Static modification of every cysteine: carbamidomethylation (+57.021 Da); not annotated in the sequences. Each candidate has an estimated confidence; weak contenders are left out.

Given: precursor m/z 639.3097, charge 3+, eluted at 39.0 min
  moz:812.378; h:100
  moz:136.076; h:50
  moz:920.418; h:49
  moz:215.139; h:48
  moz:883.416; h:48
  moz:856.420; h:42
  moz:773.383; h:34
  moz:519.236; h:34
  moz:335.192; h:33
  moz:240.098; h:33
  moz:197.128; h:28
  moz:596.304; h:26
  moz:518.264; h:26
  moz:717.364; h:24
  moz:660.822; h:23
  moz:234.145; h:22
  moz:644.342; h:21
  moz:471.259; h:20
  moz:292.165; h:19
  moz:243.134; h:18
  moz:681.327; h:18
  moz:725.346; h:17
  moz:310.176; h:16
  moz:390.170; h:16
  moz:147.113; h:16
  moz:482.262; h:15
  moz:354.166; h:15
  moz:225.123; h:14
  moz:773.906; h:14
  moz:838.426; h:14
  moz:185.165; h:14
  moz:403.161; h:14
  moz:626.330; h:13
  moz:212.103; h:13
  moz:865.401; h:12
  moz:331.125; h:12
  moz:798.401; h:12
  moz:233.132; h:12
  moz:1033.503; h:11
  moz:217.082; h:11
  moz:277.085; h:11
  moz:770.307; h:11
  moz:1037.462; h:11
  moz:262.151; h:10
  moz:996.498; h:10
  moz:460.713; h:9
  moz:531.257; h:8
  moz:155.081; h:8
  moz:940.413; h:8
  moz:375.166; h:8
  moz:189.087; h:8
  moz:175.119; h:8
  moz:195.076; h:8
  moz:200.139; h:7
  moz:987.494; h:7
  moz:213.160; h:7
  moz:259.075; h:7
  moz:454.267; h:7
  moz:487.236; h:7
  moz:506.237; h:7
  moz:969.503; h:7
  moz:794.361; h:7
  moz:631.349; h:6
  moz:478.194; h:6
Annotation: 147.113 y1 +K, 234.145 y2 +S, 335.192 y3 +T, 482.262 y4 +F, 596.304 y5 +N, 725.346 y6 +E, 812.378 y7 +S, 883.416 y8 +A, 996.498 y9 +I, 240.098 b2 +[Gln->pyro-Glu]-QQ, 403.161 b3 +Y, 531.257 b4 +K, 644.342 b5 +L, 773.383 b6 +E, 920.418 b7 +M[Oxidation], 460.713 b7++, 1033.503 b8 +I, 794.361 y7-H2O, 865.401 y8-H2O, 626.330 b5-H2O, 856.420 b7-CH4SO, 969.503 b8-CH4SO, 212.103 a2, 375.166 a3, 189.087 int(TS), 215.139 int(LE-CO), 217.082 int(SE), 225.123 int(LE-H2O), 243.134 int(LE), 259.075 int(EM[Oxidation]-H2O), 277.085 int(EM[Oxidation]), 292.165 int(YK), 331.125 int(SEN), 390.170 int(LEM[Oxidation]), 478.194 int(SENF), 518.264 int(KLEM[Oxidation]), 136.076 immonium Y
Sequences that fit: {"[Gln->pyro-Glu]-QQYKLEM[Oxidation]IASENFTSK": "99%"}
Modified residues: cyclisation to pyroglutamate on the N-terminus and oxidation on M7 | Precursor mass error: +2.1 ppm | Bond coverage: 14 of 15 | Taxon: Tepidanaerobacter acetatoxydans | Neutral mass: 1914.907 Da | Stretches of unproven order: Q1-Q2

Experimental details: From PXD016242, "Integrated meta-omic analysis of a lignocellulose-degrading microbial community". Peptides were generated by digestion with trypsin. Instrument: Q Exactive; fragmentation: HCD.